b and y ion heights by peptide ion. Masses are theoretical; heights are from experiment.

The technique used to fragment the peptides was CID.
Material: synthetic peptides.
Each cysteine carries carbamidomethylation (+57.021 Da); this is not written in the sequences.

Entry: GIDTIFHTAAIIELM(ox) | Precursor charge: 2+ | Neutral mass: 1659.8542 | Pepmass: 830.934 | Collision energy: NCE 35
m/z	int	assignment
279.14	150	y2
408.18	210	y3
514.26	10	b10^2
521.26	460	y4
570.81	30	b11^2
627.35	50	b12^2
634.35	100	y5
647.34	20	b6
688.37	20	y12^2
691.87	210	b13^2
705.39	70	y6
748.41	250	b14^2
776.42	30	y7
784.40	20	b7
885.45	20	b8
956.48	100	b9
1014.53	10	y9
1027.52	130	b10
1140.60	999	b11
1161.60	40	y10
1253.69	879	b12
1382.73	230	b13
1495.82	110	b14

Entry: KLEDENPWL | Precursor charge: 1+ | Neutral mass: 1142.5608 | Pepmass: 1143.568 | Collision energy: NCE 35
m/z	int	assignment
371.23	48	b3
415.23	205	y3
486.26	229	b4
529.28	72	y4
615.30	289	b5
658.32	36	y5
729.34	891	b6
773.35	24	y6
826.39	277	b7
902.39	36	y7
1012.47	999	b8
1015.47	72	y8

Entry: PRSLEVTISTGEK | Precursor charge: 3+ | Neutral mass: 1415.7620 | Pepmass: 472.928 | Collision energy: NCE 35
m/z	int	assignment
147.11	20	y1
227.64	30	b4^2
254.16	10	b2
261.13	20	y5^2
276.16	10	y2
292.16	130	b5^2
317.67	200	y6^2
333.18	130	y3
341.70	509	b6^2
368.20	420	y7^2
392.22	649	b7^2
417.73	170	y8^2
434.22	240	y4
448.76	310	b8^2
454.28	70	b4
492.28	120	b9^2
521.26	999	y5
542.80	50	b10^2
571.31	10	b11^2
583.32	310	b5
634.34	559	y6
635.84	200	b12^2
660.36	30	y12^2
682.39	390	b6
735.39	410	y7
783.44	210	b7
834.46	50	y8

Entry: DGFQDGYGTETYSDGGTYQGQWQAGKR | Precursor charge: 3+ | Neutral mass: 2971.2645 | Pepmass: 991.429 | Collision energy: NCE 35
m/z	int	assignment
320.12	20	b3
431.27	20	y4
448.18	10	b4
465.75	20	y8^2
529.78	10	y9^2
559.33	10	y5
563.21	50	b5
611.31	40	y10^2
620.23	30	b6
690.34	20	y12^2
718.86	110	y13^2
745.41	20	y6
776.37	60	y14^2
783.29	100	b7
819.88	120	y15^2
840.32	20	b8
873.47	20	y7
901.42	90	y16^2
930.49	20	y8
941.36	30	b9
951.94	190	y17^2
1016.46	140	y18^2
1058.55	20	y9
1066.99	130	y19^2
1070.41	30	b10
1095.50	999	y20^2
1171.45	20	b11
1177.03	210	y21^2
1205.54	410	y22^2
1263.05	440	y23^2
1327.08	130	y24^2
1334.52	20	b12
1421.55	10	b13
1436.70	30	y13
1536.58	20	b14

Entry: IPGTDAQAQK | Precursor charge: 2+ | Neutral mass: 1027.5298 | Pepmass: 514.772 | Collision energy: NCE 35
m/z	int	assignment
211.14	20	b2
458.23	999	y9^2
484.24	20	b5
545.30	40	y5
660.33	30	y6
761.38	20	y7
818.40	120	y8
882.43	20	b9
915.45	50	y9

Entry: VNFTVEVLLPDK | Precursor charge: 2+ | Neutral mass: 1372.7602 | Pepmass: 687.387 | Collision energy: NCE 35
m/z	int	assignment
214.12	40	b2
262.14	40	y2
359.19	529	y3
361.19	50	b3
462.23	50	b4
472.28	999	y4
561.30	70	b5
580.83	70	y10^2
585.36	120	y5
637.85	30	y11^2
789.41	70	b7
813.47	300	y7
902.50	619	b8
912.54	130	y8
1013.59	170	y9
1015.58	420	b9
1112.64	30	b10
1160.66	200	y10
1227.66	20	b11